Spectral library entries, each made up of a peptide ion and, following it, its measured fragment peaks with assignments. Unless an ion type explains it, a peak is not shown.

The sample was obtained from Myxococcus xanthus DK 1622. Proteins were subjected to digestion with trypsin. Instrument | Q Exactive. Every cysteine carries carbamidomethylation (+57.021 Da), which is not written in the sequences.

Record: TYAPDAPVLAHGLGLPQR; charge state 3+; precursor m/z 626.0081
237.123 [999] (a2)
265.118 [497] (b2)
877.497 [265] (y8)
629.375 [258] (y12^2+)
740.442 [232] (y7)
284.124 [221] (internal APD)
948.537 [207] (y9)
770.934 [206] (y15^2+)
664.893 [178] (y13^2+)
136.076 [151] (immonium Y)
213.087 [150] (internal PD)
514.291 [125] (y15^3+)
400.230 [123] (y3)
169.097 [120] (internal AP)
175.119 [113] (y1)
141.102 [113] (internal AP-CO)
1257.743 [112] (y12)
722.406 [109] (y14^2+)
1061.618 [94] (y10)
197.129 [85] (internal PV)
336.156 [84] (b3)
570.337 [71] (y5)
531.316 [67] (y10^2+)
439.255 [63] (y8^2+)
355.160 [54] (internal APDA)
Match confidence: confident, 99%

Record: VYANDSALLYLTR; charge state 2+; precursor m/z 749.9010
136.076 [999] (immonium Y)
235.144 [962] (a2)
1236.658 [651] (y11)
263.139 [524] (b2)
936.550 [362] (y8)
1165.622 [337] (y10)
552.315 [266] (y4)
778.481 [247] (y6)
1051.578 [238] (y9)
665.398 [232] (y5)
849.518 [189] (y7)
175.119 [137] (y1)
389.251 [130] (y3)
207.113 [122] (internal YA-CO)
276.167 [103] (y2)
235.110 [87] (internal YA)
334.176 [80] (b3)
1219.637 [68] (y11-NH3)
301.116 [53] (internal AND)
349.149 [51] (internal YAN)
186.087 [49] (internal AN)
1399.713 [40] (y12)
464.177 [40] (internal YAND)
Match confidence: confident, 99%

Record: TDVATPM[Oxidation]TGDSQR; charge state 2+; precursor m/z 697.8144
907.395 [999] (y8)
843.392 [705] (y8-CH4SO)
217.082 [520] (b2)
316.149 [503] (b3)
454.200 [244] (y8^2+)
390.210 [229] (y3)
387.187 [199] (b4)
173.092 [198] (internal AT)
1079.473 [193] (y10)
155.081 [111] (internal AT-H2O)
1008.437 [98] (y9)
175.119 [92] (y1)
663.306 [91] (y6)
101.071 [81] (immonium Q)
470.222 [75] (b5-H2O)
272.161 [74] (internal VAT)
487.227 [71] (y4-H2O)
369.179 [69] (b4-H2O)
171.113 [64] (internal VA)
Match confidence: confident, 99%

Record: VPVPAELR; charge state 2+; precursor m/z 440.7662
86.097 [999] (immonium L/I)
585.335 [894] (y5)
72.082 [769] (immonium V)
197.128 [753] (b2)
70.066 [728] (immonium P)
169.133 [664] (a2)
293.171 [378] (y5^2+)
175.119 [324] (y1)
288.202 [140] (y2)
684.404 [131] (y6)
781.457 [102] (y7)
84.045 [75] (immonium E-H2O)
169.097 [60] (internal PA)
296.197 [55] (b3)
488.282 [47] (y4)
102.055 [45] (immonium E)
112.087 [43] (immonium R-NH3)
Match confidence: confident, 99%

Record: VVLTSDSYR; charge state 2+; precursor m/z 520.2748
171.149 [999] (a2)
72.082 [982] (immonium V)
841.404 [783] (y7)
199.144 [573] (b2)
86.097 [409] (immonium L/I)
728.320 [379] (y6)
627.273 [215] (y5)
425.215 [178] (y3)
175.119 [142] (y1)
136.076 [93] (immonium Y)
215.139 [80] (internal LT)
187.144 [78] (internal LT-CO)
940.481 [62] (y8)
823.397 [41] (y7-H2O)
412.204 [35] (y7-H2O^2+)
197.129 [35] (internal LT-H2O)
Match confidence: confident, 99%